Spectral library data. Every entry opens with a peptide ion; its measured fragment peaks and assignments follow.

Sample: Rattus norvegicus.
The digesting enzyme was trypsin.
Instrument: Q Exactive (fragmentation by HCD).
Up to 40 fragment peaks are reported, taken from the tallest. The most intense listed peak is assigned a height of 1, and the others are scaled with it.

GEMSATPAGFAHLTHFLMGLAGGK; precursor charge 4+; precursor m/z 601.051
(141.0656;0.46)
(141.1019;0.17) int(PA-CO)
(159.0763;1.00) a2
(169.0973;0.19) int(PA)
(187.0712;0.81) b2
(204.1342;0.15) y2
(219.0795;0.19) int(MS)
(227.0773;0.18)
(234.1240;0.17)
(245.0884;0.16)
(260.1242;0.21) int(SAT)
(261.1556;0.46) y3
(272.1059;0.26)
(332.1924;0.45) y4
(502.2951;0.46) y6
(540.2742;0.18)
(581.2811;0.17) int(PAGFAH)
(597.3149;0.16)
(608.9898;0.65) y18+++
(609.3240;0.81) y18+++ iso1
(633.3381;0.55) y7
(643.0084;0.16)
(690.8459;0.15)
(691.3632;0.30)
(694.3641;0.17)
(726.8924;0.15) y14++
(727.3908;0.18) y14++ iso1
(746.4218;0.42) y8
(747.4161;0.23)
(800.4280;0.16) y15++
(828.9348;0.58) y16++
(843.5312;0.44)
(864.4559;0.46) y17++
(864.9557;0.59) y17++ iso1
(893.4884;0.28) y9
(912.9816;0.77) y18++
(1030.5529;0.25) y10
(1131.5966;0.33) y11
(1244.6816;0.15) y12
(1245.6815;0.16) y12 iso1
Certainty: 0.99

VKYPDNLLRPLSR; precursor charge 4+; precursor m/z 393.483
(143.1176;0.35)
(147.1126;0.10)
(149.0228;0.16)
(157.1331;0.10)
(167.0194;0.91)
(167.0332;0.07)
(169.0154;0.09)
(171.1126;0.16)
(175.1188;0.22) y1
(199.1804;0.05)
(221.1280;0.33)
(235.1439;0.15)
(242.1493;0.06)
(249.1222;0.06)
(249.1595;0.19)
(260.1963;0.07)
(263.1385;0.06)
(277.1539;0.08)
(280.1622;0.09)
(300.6926;0.06)
(310.1746;0.16)
(339.2010;0.05)
(343.1451;0.05)
(371.2396;0.25) y6++
(391.2355;0.06) b3
(403.2289;0.06)
(425.2018;0.05)
(427.7816;0.13) y7++
(446.2946;0.11)
(472.2858;0.14) y4
(476.2768;0.06)
(484.8031;0.15) y8++
(538.2860;0.15)
(545.3676;0.09)
(582.3346;0.11) y10-NH3++
(590.8415;0.20) y10++
(600.3785;0.10)
(616.4014;0.41)
(619.3214;1.00)
(685.3531;0.05)
Certainty: 0.99

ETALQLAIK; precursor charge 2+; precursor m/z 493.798
(140.0702;0.49)
(147.1125;0.73) y1
(157.1330;0.52) int(AL-CO)
(158.0809;0.22)
(159.1125;0.19)
(173.1284;0.31)
(175.1187;0.17)
(185.0918;0.48)
(185.1280;0.36) int(AL)
(195.0761;0.20)
(199.1802;0.15)
(201.1231;0.20)
(203.1024;0.28) a2
(213.0862;0.59) b2-H2O
(238.1178;0.19)
(242.1490;0.49) int(LQ)
(260.1960;0.44) y2
(266.1134;0.19)
(284.1230;0.19) b3-H2O
(313.1862;0.63) int(ALQ)
(331.2343;0.52) y3
(369.2135;0.21)
(397.2065;0.22) b4-H2O
(426.2699;0.40) int(ALQL)
(428.2607;0.19)
(444.3166;0.78) y4
(497.3056;0.23)
(503.2562;0.15)
(525.2650;0.17) b5-H2O
(554.3675;0.25)
(555.3499;0.71) y5-NH3
(559.3440;0.17)
(561.7950;0.16)
(572.3755;1.00) y5
(575.3528;0.22)
(660.4071;0.42)
(685.4579;0.65) y6
(688.4336;0.21)
(756.4957;0.64) y7
(801.5107;0.19)
Certainty: 0.99

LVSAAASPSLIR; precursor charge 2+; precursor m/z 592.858
(159.0771;0.09) int(SA)
(173.1294;0.02)
(175.1195;0.10) y1
(185.0928;0.04) int(SP)
(185.1654;0.52) a2
(200.1398;0.04)
(212.1034;0.02) int(SAA-H2O)
(213.1600;0.21) b2
(230.1139;0.14) int(SAA)
(239.0945;0.04)
(240.1350;0.04) int(VSA-H2O)
(258.1452;0.02) int(VSA)
(282.1818;0.07) b3-H2O
(283.1412;0.03)
(285.0106;0.11)
(288.2017;0.02) y2
(298.1768;0.03) int(PSL)
(299.0630;0.05)
(300.1926;0.06) b3
(301.1513;0.04) int(SAAA)
(327.7000;0.02) y6-H2O++
(343.1981;0.03)
(353.2184;0.04) b4-H2O
(355.0705;0.19)
(418.9957;0.02)
(568.3445;0.06) y5-NH3
(585.3732;0.29) y5
(600.3475;0.14)
(654.3956;0.02) y6-H2O
(655.3819;0.02) y6-NH3
(672.4052;0.35) y6
(725.4369;0.03) y7-H2O
(743.4426;0.47) y7
(796.4645;0.02) y8-H2O
(814.4796;0.42) y8
(885.5160;0.18) y9
(954.5320;0.05) y10-H2O
(956.5190;0.03)
(972.5487;1.00) y10
(1071.6089;0.03) y11
Certainty: 0.90